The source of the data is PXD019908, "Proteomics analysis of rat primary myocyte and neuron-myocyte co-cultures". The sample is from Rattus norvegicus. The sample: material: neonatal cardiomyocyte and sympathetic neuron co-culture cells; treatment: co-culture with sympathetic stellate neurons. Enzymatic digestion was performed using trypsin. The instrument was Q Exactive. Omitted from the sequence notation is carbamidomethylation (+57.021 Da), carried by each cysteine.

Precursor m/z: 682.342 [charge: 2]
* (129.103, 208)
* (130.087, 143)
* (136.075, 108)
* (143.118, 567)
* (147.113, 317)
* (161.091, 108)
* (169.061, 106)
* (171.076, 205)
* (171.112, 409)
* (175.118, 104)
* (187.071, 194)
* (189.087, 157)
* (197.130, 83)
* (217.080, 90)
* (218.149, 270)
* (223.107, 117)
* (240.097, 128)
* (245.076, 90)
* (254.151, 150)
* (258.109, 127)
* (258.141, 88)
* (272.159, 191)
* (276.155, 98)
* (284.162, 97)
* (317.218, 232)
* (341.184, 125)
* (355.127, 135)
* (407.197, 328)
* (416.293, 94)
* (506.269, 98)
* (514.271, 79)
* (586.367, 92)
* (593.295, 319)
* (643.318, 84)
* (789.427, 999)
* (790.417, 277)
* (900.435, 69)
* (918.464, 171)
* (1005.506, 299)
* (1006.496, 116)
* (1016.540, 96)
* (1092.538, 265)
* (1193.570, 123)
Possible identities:
- GLTSSEPVSVMEK (99%)
Modifications: none | Formula: C57H98N14O22S | Monoisotopic mass: 1362.6701 Da | Bond coverage: 10 of 12 | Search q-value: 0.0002 | Protein's organism: Rattus norvegicus | Observed mass: 1362.669 Da | Order not shown by the fragments: G1-L2, P7-V8
Fragment ions: {"129.103": "y1-H2O", "130.087": "y1-NH3", "143.118": "a2", "147.113": "y1", "161.091": "internal-TS-CO", "171.076": "internal-TS-H2O", "171.112": "b2", "189.087": "internal-TS", "197.130": "internal-PV", "217.080": "internal-SE", "254.151": "b3-H2O", "258.141": "y2-H2O", "272.159": "b3", "276.155": "y2", "284.162": "internal-PVS", "341.184": "b4-H2O", "407.197": "y3", "506.269": "y4", "514.271": "internal-PVSVM", "593.295": "y5", "643.318": "internal-PVSVME", "789.427": "y7", "900.435": "y8-H2O", "918.464": "y8", "1005.506": "y9", "1092.538": "y10", "1193.570": "y11"}